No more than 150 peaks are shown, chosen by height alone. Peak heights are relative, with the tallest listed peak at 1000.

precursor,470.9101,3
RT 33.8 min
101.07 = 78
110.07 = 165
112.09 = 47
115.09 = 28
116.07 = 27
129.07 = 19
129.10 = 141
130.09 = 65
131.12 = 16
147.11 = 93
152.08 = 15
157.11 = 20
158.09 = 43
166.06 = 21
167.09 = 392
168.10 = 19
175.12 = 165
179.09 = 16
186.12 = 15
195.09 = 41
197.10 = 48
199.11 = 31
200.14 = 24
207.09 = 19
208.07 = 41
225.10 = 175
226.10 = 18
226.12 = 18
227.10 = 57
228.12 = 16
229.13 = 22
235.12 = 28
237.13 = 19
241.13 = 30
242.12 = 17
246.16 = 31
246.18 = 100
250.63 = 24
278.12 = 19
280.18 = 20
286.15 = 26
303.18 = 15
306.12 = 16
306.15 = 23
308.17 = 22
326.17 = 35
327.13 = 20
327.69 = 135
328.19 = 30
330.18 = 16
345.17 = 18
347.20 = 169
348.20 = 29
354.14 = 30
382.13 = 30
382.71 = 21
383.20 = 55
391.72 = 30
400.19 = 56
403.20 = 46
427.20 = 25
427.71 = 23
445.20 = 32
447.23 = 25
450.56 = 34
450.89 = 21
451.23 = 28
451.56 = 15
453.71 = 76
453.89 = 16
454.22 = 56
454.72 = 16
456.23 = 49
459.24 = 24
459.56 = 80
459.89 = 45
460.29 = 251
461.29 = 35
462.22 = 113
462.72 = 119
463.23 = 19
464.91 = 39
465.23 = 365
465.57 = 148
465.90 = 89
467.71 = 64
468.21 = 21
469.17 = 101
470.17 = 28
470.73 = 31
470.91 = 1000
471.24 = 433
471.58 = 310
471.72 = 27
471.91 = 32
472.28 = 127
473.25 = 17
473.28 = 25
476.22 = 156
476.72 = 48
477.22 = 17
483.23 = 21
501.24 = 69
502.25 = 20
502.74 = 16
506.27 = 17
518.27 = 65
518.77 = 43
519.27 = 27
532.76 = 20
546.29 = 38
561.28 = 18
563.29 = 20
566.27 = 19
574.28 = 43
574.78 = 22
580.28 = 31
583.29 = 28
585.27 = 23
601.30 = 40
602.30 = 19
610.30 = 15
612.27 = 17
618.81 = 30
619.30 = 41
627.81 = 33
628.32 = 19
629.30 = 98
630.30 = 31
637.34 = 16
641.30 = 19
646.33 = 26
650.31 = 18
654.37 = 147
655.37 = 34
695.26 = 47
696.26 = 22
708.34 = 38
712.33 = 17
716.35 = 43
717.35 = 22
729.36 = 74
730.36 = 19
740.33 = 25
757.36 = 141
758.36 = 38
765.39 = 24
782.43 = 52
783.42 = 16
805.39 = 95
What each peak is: 101.07 = immonium Q, 110.07 = immonium H, 112.09 = immonium R-NH3, 157.11 = y1-H2O, 158.09 = y1-NH3, 175.12 = y1, 229.13 = y2-NH3, 242.12 = b4-H2O(2+), 246.16 = y2, 280.18 = int H(cam)I-CO, 286.15 = b2, 306.15 = b5-H2O(2+), 308.17 = int H(cam)I, 327.69 = y5(2+), 328.19 = y5(2+) isotope, 330.18 = y3-NH3, 347.20 = y3, 348.20 = y3 isotope, 382.71 = y6-H2O(2+), 383.20 = y6-NH3(2+), 391.72 = y6(2+), 400.19 = b3, 447.23 = y7-NH3(2+), 460.29 = y4, 461.29 = y4 isotope, 464.91 = prec-H2O(3+), 465.23 = prec-NH3(3+), 465.57 = prec-NH3(3+) isotope, 465.90 = prec-NH3(3+) 2nd isotope, 467.71 = b7-NH3(2+), 468.21 = b7-NH3(2+) isotope, 470.91 = prec(3+), 471.24 = prec(3+) isotope, 471.58 = prec(3+) 2nd isotope, 471.91 = prec(3+) 3rd isotope, 473.25 = a4, 476.22 = b7(2+), 476.72 = b7(2+) isotope, 477.22 = b7(2+) 2nd isotope, 483.23 = b4-H2O, 501.24 = b4, 502.25 = b4 isotope, 506.27 = y8(2+), 532.76 = b8(2+), 563.29 = y9(2+), 574.28 = b9-H2O(2+), 574.78 = b9-H2O(2+) isotope, 583.29 = b9(2+), 601.30 = a5, 612.27 = b5-NH3, 618.81 = b10(2+), 619.30 = b10(2+) isotope, 627.81 = y10(2+), 628.32 = y10(2+) isotope, 629.30 = b5, 630.30 = b5 isotope, 637.34 = y5-NH3, 654.37 = y5, 655.37 = y5 isotope, 729.36 = a6, 730.36 = a6 isotope, 740.33 = b6-NH3, 757.36 = b6, 758.36 = b6 isotope, 765.39 = y6-NH3, 782.43 = y6, 783.42 = y6 isotope
ID: RENTQQH(cam)ITAR (90%)
Modified residues: carbamidomethylation on H7; Elemental formula: C56H95N23O20; Share of listed intensity explained: 60%; Bond coverage: 10 of 10; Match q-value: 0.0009; Taxon: Homo sapiens; Measured neutral mass: 1409.708 Da; Residues the ladder does not order: none

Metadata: Species listed for the study: Mycobacterium tuberculosis and Homo sapiens. The sample: extract: FASP tryptic digest. The protein sample was treated with trypsin for digestion. Setup: Q Exactive, HCD.